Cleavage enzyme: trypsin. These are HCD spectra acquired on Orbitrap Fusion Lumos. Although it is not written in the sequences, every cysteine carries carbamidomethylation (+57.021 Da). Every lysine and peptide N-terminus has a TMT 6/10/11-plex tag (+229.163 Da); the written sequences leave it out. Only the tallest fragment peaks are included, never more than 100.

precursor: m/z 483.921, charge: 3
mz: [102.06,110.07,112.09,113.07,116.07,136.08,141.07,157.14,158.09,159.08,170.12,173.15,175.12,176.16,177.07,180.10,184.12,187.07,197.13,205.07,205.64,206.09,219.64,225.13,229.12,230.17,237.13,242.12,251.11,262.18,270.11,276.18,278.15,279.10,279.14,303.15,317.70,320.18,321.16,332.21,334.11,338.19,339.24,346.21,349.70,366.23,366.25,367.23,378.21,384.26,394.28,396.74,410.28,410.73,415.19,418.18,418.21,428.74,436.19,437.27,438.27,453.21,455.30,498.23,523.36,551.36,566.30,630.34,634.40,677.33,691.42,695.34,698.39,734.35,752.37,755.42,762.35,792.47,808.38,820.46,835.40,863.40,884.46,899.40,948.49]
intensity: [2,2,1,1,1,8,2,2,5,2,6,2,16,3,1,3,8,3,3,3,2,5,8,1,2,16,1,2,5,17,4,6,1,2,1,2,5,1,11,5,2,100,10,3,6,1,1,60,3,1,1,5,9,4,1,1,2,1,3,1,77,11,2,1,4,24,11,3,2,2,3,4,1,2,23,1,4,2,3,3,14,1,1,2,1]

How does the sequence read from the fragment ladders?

For precursor m/z 483.921 and charge 3+: neutral mass 1448.741 Da.

y series, reading in from the C-terminus, initial value water plus a proton (19.018):
y1 175.12: +156.10 = R
y2 338.19: +163.07 = Y
y3 453.21: +115.02 = D
y4 566.30: +113.09 = L/I
y5 695.34: +129.04 = E
y6 752.37: +57.03 = G
y7 899.40: +147.03 = M(+15.99)
Beyond the last y ion, up to the whole peptide (MH+): 550.35 = residues left unassigned

The b series is read from the N-terminus and starts from a proton (1.007):
b1 367.23: +366.22 = H with the terminal +229.16
b2 438.27: +71.04 = A
b3 551.36: +113.09 = L/I
b4 698.39: +147.03 = M(+15.99)
b5 755.42: +57.03 = G
b6 884.46: +129.04 = E

Calculated mass 1448.728 Da; matched peptide HALM[+15.9949]GEIDYR. Telling L from I takes more than these masses.

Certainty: high, 99%
Ion assignments: 338.19 is y(2) | 438.27 is b(2) | 367.23 is b(1) | 551.36 is b(3) | 752.37 is y(6) | 175.12 is y(1) | 230.17 is intact tag | 835.40 is y(7)-CH4SO | 453.21 is y(3) | 321.16 is y(2)-NH3 | 566.30 is y(4) | 339.24 is a(1) | 410.28 is a(2) | 184.12 is b(1)^2 | 136.08 is immonium Y | 219.64 is b(2)^2 | 276.18 is b(3)^2 | 349.70 is b(4)^2 | 158.09 is y(1)-NH3 | 251.11 is int. DY-CO | 695.34 is y(5) | 523.36 is a(3) | 187.07 is int. GE | 436.19 is y(3)-NH3 | 378.21 is b(5)^2 | 820.46 is b(6)-CH4SO | 205.07 is int. M[+15.9949]G | 691.42 is b(5)-CH4SO | 110.07 is immonium H | 634.40 is b(4)-CH4SO | 677.33 is y(5)-H2O | 334.11 is int. M[+15.9949]GE | 159.08 is int. GE-CO | 102.06 is immonium E | 899.40 is y(7) | 734.35 is y(6)-H2O | 279.10 is int. DY | 229.12 is int. ID | 755.42 is b(5) | 698.39 is b(4) | 415.19 is int. GEID | 884.46 is b(6) | 177.07 is int. M[+15.9949]G-CO | 320.18 is y(2)-H2O | 112.09 is immonium R-NH3 | 948.49 is y(8)-CH4SO